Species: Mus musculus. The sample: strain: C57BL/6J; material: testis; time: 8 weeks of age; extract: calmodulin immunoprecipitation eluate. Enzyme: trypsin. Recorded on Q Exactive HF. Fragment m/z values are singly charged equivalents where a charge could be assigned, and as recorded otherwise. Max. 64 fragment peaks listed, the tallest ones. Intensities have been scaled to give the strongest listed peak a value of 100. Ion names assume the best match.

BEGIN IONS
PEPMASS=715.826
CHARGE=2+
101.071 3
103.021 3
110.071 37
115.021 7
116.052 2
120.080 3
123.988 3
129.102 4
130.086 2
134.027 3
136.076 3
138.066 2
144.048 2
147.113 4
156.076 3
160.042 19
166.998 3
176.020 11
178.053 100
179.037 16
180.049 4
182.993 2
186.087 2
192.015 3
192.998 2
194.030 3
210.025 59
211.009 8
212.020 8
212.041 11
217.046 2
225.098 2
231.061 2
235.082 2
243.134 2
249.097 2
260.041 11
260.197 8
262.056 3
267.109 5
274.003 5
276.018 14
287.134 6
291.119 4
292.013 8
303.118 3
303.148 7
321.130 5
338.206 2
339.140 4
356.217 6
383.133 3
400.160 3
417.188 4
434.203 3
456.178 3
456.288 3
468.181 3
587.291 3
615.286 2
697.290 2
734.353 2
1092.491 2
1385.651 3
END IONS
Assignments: y2+ +HF (303.148), y3+ +N (417.188), y5+ +GI (587.291), y6+ +F (734.353), y9+ +ETQ (1092.491), y10++ +H (615.286), b3+ +NSH (339.140), b4+ +E (468.181), b6+ +TQ (697.290), y3-NH3+ (400.160), b3-H2O+ (321.130), imm(Q) (101.071), imm(H) (110.071), imm(F) (120.080)
Peptide matches: {"NSHETQFGINHF": 0.90}
Modifications: none | Formula: C63H87N19O20 | Calculated mass: 1429.6375 Da | Intensity explained: 17% | Bond coverage: 7 of 11 | Protein: Unconventional myosin-VIIa (Myo7a, P97479) | Location: 543-554 | Species: Mus musculus